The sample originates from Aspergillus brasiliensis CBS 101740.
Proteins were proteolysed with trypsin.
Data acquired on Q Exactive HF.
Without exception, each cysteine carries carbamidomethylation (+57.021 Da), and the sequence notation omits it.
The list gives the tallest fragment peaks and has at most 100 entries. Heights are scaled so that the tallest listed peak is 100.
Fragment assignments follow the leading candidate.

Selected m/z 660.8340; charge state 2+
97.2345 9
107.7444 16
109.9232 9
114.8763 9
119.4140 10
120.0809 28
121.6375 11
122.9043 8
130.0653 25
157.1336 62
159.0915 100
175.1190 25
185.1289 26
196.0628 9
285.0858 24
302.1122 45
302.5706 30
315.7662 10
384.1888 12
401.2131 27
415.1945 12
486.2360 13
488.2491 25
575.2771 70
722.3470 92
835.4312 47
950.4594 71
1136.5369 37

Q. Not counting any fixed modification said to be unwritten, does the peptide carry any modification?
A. Negative.

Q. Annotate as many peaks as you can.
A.
120.0809,Imm-F
157.1336,a2
159.0915,Imm-W
175.1190,y1
185.1289,b2
302.1122,internal WD
384.1888,y3-NH3
401.2131,y3
415.1945,internal LWD
486.2360,b4
488.2491,y4
575.2771,y5
722.3470,y6
835.4312,y7
950.4594,y8
1136.5369,y9

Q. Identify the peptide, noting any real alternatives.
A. ALWDLFSSPER
Conf.: 0.99
Other possibilities: none found

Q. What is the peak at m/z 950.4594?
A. The ion at m/z 950.4594 is y8, corresponding to the last 8 residues (DLFSSPER), charge 1+.